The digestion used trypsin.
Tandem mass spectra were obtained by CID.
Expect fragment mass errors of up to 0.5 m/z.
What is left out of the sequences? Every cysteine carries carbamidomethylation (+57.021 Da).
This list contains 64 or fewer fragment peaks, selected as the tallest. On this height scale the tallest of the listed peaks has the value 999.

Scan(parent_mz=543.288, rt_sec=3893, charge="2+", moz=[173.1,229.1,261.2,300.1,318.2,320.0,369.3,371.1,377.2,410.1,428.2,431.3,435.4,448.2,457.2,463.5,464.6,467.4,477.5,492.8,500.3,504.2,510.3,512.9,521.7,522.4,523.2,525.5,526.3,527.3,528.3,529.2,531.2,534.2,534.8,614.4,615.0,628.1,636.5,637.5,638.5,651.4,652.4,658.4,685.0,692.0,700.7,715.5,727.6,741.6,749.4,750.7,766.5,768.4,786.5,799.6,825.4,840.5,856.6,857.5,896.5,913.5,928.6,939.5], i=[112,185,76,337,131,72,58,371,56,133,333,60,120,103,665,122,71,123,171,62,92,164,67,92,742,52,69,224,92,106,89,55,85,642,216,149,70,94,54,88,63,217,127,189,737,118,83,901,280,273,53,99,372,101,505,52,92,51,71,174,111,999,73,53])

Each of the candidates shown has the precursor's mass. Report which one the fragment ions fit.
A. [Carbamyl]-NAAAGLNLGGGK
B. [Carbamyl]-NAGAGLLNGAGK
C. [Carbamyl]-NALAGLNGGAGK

A
Count of matched b and y ions: 16 for A, 6 for B and 5 for C.

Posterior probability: 90%
Matched peaks:
| m/z | ion |
|---|---|
| 715.5 | y8 |
| 534.2 | precursor-H2O^2 |
| 786.5 | y9 |
| 371.1 | b4 |
| 300.1 | b3 |
| 428.2 | b5 |
| 658.4 | y7 |
| 229.1 | b2 |
| 857.5 | y10 |
| 318.2 | y4 |
| 527.3 | y6-H2O |
| 768.4 | b8 |
| 825.4 | b9 |
| 261.2 | y3 |
| 928.6 | y11 |
| 523.2 | b6-H2O |
| 431.3 | y5 |
| 939.5 | b11 |
| 840.5 | y10-NH3 |